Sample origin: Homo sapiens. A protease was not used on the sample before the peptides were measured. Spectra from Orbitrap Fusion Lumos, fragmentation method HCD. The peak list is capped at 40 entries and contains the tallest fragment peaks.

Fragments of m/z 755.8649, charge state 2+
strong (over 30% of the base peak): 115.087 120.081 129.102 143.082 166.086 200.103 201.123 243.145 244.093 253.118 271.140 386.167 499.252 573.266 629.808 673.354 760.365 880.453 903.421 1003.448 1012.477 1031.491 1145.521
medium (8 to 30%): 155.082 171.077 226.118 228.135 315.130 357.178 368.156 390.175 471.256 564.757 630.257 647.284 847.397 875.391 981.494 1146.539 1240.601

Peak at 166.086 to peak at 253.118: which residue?
The peaks are 87.032 apart, matching serine (S) with residue mass 87.032.

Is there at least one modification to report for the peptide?
Affirmative: oxidation on M9.

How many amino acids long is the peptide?
Length: 14 residues.

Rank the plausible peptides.
AAGADIKEM(+15.99)QNLSF [near certain]

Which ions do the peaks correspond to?
166.086 (y1), 253.118 (y2), 1012.477 (y8), 143.082 (b2), 200.103 (b3), 271.140 (b4), 386.167 (b5), 499.252 (b6), 903.421 (b9), 1031.491 (b10), 1145.521 (b11), 573.266 (b11²⁺), 629.808 (b12²⁺), 368.156 (b5-H2O), 564.757 (b11-NH3²⁺), 115.087 (a2), 243.145 (a4), 471.256 (a6), 201.123 (internal-LS), 228.135 (internal-NL), 244.093 (internal-GAD), 315.130 (internal-AGAD), 357.178 (internal-GADI), 120.081 (Imm-F)

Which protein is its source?
Enoyl-CoA hydratase, mitochondrial (ECHS1, P30084), residues 95 to 108.